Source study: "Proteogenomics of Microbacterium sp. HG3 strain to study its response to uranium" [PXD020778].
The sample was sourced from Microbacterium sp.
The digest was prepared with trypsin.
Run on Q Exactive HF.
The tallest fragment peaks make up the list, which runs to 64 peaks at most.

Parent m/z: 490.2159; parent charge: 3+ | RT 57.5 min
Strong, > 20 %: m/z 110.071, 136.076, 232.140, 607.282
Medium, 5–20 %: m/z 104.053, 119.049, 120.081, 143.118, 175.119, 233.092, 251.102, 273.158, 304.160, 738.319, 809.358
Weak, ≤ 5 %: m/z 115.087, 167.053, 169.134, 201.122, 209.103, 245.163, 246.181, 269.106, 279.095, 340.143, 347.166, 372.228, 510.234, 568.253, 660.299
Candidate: YDLMHAMPYDGR
Estimated probability: 99%
Other candidates: none found
Modified residues: none; Monoisotopic mass: 1467.6275 Da; Error: -1.1 ppm; Matched intensity: 74%; Cleavages seen: 8 of 11; Precursor neutral mass: 1467.626 Da; Order taken from the database: Y1-D2, L3-H5
Annotated peaks: 136.076 [imm. Y] | 110.071 [imm. H] | 232.140 [y2] | 607.282 [y5] | 175.119 [y1] | 104.053 [imm. M] | 809.358 [y7] | 251.102 [a2] | 738.319 [y6] | 269.106 [internal MH] | 209.103 [internal HA] | 347.166 [y3] | 340.143 [internal MHA] | 279.095 [b2] | 510.234 [y4]